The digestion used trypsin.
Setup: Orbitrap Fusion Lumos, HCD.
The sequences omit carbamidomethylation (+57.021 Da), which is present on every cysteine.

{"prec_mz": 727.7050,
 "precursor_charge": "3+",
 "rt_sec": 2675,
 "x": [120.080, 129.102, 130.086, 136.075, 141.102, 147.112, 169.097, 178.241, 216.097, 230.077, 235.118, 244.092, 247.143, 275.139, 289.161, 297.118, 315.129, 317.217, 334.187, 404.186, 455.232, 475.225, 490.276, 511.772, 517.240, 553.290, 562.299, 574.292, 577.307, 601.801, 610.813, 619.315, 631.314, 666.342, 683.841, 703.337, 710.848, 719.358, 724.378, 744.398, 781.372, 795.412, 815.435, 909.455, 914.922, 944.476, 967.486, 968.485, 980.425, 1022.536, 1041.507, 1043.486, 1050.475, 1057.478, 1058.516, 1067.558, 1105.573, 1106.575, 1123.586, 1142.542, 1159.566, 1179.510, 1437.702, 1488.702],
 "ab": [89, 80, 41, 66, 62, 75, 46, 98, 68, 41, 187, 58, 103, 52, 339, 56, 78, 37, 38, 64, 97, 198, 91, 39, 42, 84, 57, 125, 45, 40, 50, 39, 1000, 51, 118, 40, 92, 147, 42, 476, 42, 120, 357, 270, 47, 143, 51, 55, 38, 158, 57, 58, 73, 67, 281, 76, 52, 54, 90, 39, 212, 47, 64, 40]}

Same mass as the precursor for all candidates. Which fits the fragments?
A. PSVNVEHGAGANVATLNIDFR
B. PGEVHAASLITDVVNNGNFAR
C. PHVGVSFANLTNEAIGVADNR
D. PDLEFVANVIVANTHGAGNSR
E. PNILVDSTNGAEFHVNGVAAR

Final answer: C, PHVGVSFANLTNEAIGVADNR.

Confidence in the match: very high
Matched peaks: y6 631.314, y7 744.398, y8 815.435, y2 289.161, y10 1058.516, b9 909.455, y11 1159.566, y4 475.225, b2 235.118, b10 1022.536, b14 2+ 719.358, y9 944.476, y5 574.292, b8 795.412, b13 2+ 683.841, b9 2+ 455.232, b14-NH3 2+ 710.848, b5 490.276, b11 1123.586, immonium F 120.080, b11-H2O 2+ 553.290, int(NEA) 315.129, int(TN) 216.097, y3 404.186, b14 1437.702, int(NE) 244.092, b11 2+ 562.299, int(NEA-H2O) 297.118, b11-H2O iso1 1106.575, b11-H2O 1105.573, b6 577.307, b7 724.378, int(DN) 230.077, b12 2+ 619.315, y11-NH3 1142.542, b10 2+ 511.772, b3 334.187